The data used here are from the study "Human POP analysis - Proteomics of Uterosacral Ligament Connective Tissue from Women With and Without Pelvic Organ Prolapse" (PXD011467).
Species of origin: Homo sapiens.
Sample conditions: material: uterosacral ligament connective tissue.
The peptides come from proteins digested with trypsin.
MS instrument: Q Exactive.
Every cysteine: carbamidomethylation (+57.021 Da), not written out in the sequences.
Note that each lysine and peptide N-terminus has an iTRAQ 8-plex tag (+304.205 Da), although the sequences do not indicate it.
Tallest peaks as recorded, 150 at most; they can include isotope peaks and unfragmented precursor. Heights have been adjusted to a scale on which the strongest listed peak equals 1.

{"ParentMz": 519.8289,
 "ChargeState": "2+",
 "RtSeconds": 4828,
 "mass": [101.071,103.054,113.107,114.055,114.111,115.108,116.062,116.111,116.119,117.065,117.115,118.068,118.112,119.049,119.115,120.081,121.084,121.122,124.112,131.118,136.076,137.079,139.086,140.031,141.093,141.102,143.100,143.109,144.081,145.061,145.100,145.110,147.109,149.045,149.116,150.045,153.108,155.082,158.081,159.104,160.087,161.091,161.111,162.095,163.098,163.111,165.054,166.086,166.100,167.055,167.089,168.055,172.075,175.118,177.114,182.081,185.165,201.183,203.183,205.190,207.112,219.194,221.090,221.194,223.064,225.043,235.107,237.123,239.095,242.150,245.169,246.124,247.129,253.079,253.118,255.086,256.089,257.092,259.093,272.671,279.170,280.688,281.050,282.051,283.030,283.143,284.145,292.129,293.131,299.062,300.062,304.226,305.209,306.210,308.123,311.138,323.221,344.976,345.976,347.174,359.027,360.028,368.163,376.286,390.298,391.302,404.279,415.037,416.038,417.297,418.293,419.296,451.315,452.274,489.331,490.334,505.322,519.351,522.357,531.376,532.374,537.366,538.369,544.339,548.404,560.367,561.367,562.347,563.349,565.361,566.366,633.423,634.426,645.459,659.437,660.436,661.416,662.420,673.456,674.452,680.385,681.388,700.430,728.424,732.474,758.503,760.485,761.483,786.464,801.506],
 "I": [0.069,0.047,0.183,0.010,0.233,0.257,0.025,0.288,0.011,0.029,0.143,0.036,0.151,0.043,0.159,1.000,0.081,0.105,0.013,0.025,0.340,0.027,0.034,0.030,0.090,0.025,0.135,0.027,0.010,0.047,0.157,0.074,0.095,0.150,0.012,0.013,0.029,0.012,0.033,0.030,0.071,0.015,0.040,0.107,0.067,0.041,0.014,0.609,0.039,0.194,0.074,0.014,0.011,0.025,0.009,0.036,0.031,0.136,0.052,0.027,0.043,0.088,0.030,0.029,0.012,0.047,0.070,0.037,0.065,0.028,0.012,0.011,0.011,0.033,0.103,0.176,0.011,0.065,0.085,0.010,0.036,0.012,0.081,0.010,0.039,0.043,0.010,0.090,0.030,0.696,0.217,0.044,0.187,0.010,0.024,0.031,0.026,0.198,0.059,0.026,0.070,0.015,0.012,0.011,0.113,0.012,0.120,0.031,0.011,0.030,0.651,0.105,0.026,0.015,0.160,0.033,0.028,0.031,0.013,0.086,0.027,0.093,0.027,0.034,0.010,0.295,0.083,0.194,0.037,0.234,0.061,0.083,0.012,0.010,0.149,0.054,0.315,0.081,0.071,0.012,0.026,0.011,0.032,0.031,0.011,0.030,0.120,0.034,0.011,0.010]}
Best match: VTGVVLF (confidence 0.98)
Modified residues: only the fixed ones | Chemical formula: C43[13C]7H83N10[15N]O12 | Calculated mass: 1037.6428 Da | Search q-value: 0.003 | Protein match: Extracellular superoxide dismutase [Cu-Zn] (SOD3, P08294) | Organism: Homo sapiens | Measured neutral mass: 1037.643 Da
Fragment assignments: {"166.086": "y1+", "279.170": "y2+", "404.279": "b1+", "505.322": "b2+", "562.347": "b3+", "661.416": "b4+", "760.485": "b5+", "544.339": "b3-H2O+", "376.286": "a1+", "633.423": "a4+", "305.209": "tag ion", "113.107": "reporter", "114.111": "reporter", "115.108": "reporter", "116.111": "reporter", "116.119": "reporter", "117.115": "reporter", "118.112": "reporter", "119.115": "reporter", "121.122": "reporter", "167.089": "y1+ iso1", "306.210": "tag ion iso1", "563.349": "b3+ iso1", "634.426": "a4+ iso1", "662.420": "b4+ iso1", "761.483": "b5+ iso1"}